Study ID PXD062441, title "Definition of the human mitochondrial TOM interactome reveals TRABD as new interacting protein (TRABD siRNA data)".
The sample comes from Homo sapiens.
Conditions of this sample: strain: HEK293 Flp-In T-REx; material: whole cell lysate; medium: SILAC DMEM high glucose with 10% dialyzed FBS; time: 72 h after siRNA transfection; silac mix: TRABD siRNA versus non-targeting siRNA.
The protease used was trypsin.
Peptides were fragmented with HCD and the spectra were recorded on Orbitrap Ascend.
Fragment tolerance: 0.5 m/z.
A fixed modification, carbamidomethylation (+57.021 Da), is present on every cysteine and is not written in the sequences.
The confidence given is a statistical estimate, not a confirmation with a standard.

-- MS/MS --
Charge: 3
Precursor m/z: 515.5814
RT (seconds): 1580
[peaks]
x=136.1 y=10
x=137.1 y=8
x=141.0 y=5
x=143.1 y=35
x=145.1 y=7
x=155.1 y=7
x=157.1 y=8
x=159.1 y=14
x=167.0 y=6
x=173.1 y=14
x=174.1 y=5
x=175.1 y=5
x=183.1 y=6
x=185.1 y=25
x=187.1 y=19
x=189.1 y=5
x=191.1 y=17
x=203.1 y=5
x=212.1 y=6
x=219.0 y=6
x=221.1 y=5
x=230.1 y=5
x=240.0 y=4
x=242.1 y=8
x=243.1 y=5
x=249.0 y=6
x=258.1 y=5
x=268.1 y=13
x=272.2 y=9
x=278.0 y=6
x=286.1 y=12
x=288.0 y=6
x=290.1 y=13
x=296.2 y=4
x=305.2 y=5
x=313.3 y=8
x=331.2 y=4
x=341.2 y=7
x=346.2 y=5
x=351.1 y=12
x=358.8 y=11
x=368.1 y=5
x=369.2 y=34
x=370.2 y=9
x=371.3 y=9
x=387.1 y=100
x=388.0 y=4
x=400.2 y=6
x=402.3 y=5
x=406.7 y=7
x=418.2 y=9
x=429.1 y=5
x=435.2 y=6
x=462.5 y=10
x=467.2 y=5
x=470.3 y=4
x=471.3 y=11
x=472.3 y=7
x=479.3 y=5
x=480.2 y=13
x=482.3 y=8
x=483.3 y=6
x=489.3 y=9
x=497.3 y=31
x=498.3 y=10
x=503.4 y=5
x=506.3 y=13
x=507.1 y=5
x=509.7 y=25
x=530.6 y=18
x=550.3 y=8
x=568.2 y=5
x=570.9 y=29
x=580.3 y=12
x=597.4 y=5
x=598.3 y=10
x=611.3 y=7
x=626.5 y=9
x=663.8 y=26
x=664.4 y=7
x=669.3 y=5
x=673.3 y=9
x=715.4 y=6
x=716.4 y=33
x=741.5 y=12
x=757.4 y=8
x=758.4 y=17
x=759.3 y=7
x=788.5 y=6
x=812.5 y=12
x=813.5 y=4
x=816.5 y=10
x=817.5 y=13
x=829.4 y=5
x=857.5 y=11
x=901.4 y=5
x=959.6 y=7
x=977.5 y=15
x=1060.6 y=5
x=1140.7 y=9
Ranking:
1) SMSVYCTPNK[Label:13C(6)15N(2)]PSR[Label:13C(6)15N(4)] | secure
Modified residues: a heavy SILAC label on K10 and a heavy SILAC label on R13 | Calculated mass: 1543.7242 Da | Intensity explained: 38% | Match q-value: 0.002 | From protein: Sarcoplasmic/endoplasmic reticulum calcium ATPase 2 (ATP2A2, P16615) | Precursor neutral mass: 1543.722 Da | Order taken from the database: S1-M2, S3-V4, P8-K10
Peaks accounted for:
Imm-Y 136.1
y(1) 185.1
a(2) 191.1
y(2) 272.2
y(3)-H2O 351.1
y(6)++ 358.8
y(3) 369.2
y(3) iso1 370.2
b(4)-H2O 387.1
b(4)-H2O iso1 388.0
y(8)++ 489.3
prec-H2O+++ 509.7
b(5)-H2O 550.3
b(5) 568.2
y(9)++ 570.9
y(11)++ 663.8
y(6) 716.4
y(7) 817.5
b(7) 829.4
y(8) 977.5
y(9) 1140.7